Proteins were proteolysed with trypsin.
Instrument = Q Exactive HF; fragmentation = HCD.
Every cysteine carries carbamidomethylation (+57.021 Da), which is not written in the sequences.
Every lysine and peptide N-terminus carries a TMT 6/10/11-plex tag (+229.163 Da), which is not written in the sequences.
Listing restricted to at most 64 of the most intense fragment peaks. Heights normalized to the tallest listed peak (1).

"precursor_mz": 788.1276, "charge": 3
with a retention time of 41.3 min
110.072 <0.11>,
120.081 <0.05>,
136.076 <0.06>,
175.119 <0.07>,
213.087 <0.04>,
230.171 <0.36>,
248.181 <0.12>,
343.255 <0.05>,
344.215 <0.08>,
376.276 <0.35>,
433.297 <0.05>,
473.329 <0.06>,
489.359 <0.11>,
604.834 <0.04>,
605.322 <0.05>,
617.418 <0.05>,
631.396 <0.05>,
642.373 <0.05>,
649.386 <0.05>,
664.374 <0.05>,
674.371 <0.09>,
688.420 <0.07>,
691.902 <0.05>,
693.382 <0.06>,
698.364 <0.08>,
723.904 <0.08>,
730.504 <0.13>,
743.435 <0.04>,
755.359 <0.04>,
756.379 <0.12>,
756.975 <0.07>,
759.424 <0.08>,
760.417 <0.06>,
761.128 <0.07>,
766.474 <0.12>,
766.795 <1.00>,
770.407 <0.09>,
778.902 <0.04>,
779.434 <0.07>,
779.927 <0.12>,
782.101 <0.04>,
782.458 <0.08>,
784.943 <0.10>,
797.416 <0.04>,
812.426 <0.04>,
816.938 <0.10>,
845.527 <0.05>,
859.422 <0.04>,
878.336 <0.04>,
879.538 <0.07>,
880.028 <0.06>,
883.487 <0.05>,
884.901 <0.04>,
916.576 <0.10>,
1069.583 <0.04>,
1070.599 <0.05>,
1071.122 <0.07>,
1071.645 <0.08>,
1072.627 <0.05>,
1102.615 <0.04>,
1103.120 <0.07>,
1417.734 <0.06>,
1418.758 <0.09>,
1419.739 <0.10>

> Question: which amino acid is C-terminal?
K = lysine.

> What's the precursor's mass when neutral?
With 1.00728 as the proton mass, (m/z − 1.00728) × 3 = 2361.361 Da.

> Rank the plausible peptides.
- LM(ox)DKEQQVADLQLK	near certain

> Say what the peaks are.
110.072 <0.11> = ?,
120.081 <0.05> = ?,
136.076 <0.06> = ?,
175.119 <0.07> = ?,
213.087 <0.04> = ?,
230.171 <0.36> = intact tag,
248.181 <0.12> = ?,
343.255 <0.05> = b1,
344.215 <0.08> = ?,
376.276 <0.35> = y1,
433.297 <0.05> = ?,
473.329 <0.06> = ?,
489.359 <0.11> = y2,
604.834 <0.04> = ?,
605.322 <0.05> = b3,
617.418 <0.05> = y3,
631.396 <0.05> = ?,
642.373 <0.05> = ?,
649.386 <0.05> = ?,
664.374 <0.05> = ?,
674.371 <0.09> = b7^2,
688.420 <0.07> = ?,
691.902 <0.05> = y10-18^2,
693.382 <0.06> = ?,
698.364 <0.08> = ?,
723.904 <0.08> = b8^2,
730.504 <0.13> = y4,
743.435 <0.04> = ?,
755.359 <0.04> = ?,
756.379 <0.12> = ?,
756.975 <0.07> = ?,
759.424 <0.08> = b9^2,
760.417 <0.06> = ?,
761.128 <0.07> = ?,
766.474 <0.12> = ?,
766.795 <1.00> = precursor-64^3,
770.407 <0.09> = ?,
778.902 <0.04> = ?,
779.434 <0.07> = ?,
779.927 <0.12> = ?,
782.101 <0.04> = ?,
782.458 <0.08> = precursor-17^3,
784.943 <0.10> = ?,
797.416 <0.04> = ?,
812.426 <0.04> = ?,
816.938 <0.10> = b10^2,
845.527 <0.05> = y5,
859.422 <0.04> = ?,
878.336 <0.04> = ?,
879.538 <0.07> = y11^2,
880.028 <0.06> = ?,
883.487 <0.05> = ?,
884.901 <0.04> = ?,
916.576 <0.10> = ?,
1069.583 <0.04> = ?,
1070.599 <0.05> = ?,
1071.122 <0.07> = ?,
1071.645 <0.08> = ?,
1072.627 <0.05> = ?,
1102.615 <0.04> = ?,
1103.120 <0.07> = ?,
1417.734 <0.06> = ?,
1418.758 <0.09> = ?,
1419.739 <0.10> = ?

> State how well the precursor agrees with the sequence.
+2.7 ppm, based on a calculated m/z of 788.1255.

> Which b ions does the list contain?
b1, b3, b7, b8, b9 and b10.

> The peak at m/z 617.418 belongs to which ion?
At m/z 617.418: y3, corresponding to the last 3 residues (QLK), charge 1+.

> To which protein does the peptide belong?
Early endosome antigen 1 (Eea1, A0A8I6AIN6), residues 595 to 608.